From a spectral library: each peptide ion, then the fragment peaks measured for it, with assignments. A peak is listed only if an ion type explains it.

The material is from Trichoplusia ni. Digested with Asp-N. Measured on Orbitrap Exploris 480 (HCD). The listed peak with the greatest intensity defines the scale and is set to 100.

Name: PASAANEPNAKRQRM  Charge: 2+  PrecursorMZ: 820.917
(169.097,6) <b2>
(256.129,10) <b3>
(306.158,8) <y2>
(327.167,12) <b4>
(500.777,20) <y8^2>
(512.245,9) <b6>
(641.288,13) <b7>
(737.876,7) <b14-17^2>
(746.392,29) <b14^2>
(772.397,9) <y14^2>
(811.912,21) <precursor-18^2>
(812.407,100) <precursor-17^2>
(983.520,14) <y8-17>
(1000.549,24) <y8>
(1226.607,10) <y10-17>
Match probability: 99%

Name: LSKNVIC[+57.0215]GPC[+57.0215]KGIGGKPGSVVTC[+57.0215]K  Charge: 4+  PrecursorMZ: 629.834
(129.102,100) <y1-18>
(130.087,6) <y1-17>
(133.043,12) <imm. C(cam)>
(147.113,6) <y1>
(186.124,25) <KG internal>
(198.125,5) <SK-18 internal>
(201.124,14) <b2>
(214.119,13) <NV internal>
(216.134,15) <SK internal>
(243.147,6) <KN internal>
(307.144,9) <y2>
(315.112,8) <C[+57.0215]GP internal>
(408.192,12) <y3>
(415.218,7) <y8-18^2>
(424.221,44) <y8^2>
(440.248,6) <PGSVV internal>
(443.211,5) <GPC[+57.0215]K internal>
(443.261,8) <b4>
(507.259,11) <y4>
(542.331,9) <b5>
(567.964,9) <y17^3>
(579.806,15) <y22^4>
(601.567,10) <y23^4>
(601.814,5) <y23^4 13C>
(621.310,5) <y18^3>
(621.826,5) <y13-17^2>
(625.583,6) <precursor-17^4>
(694.388,6) <y14^2>
(730.043,15) <y21^3>
(750.385,12) <y7>
(822.934,8) <y16^2>
(847.435,46) <y8>
(851.443,12) <y17^2>
(931.463,16) <y18^2>
(988.006,11) <y19^2>
(1089.573,6) <y11>
Match probability: 99%

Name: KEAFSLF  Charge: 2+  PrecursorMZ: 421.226
(120.081,100) <imm. F>
(166.087,76) <y1>
(173.129,4) <SL-28 internal>
(201.123,8) <SL internal>
(240.135,3) <b2-18>
(258.146,7) <b2>
(279.171,2) <y2>
(476.251,6) <b4>
(535.290,5) <a5>
(545.273,10) <b5-18>
(563.283,11) <b5>
(648.373,10) <a6>
(658.356,7) <b6-18>
(676.369,10) <b6>
Match probability: 98%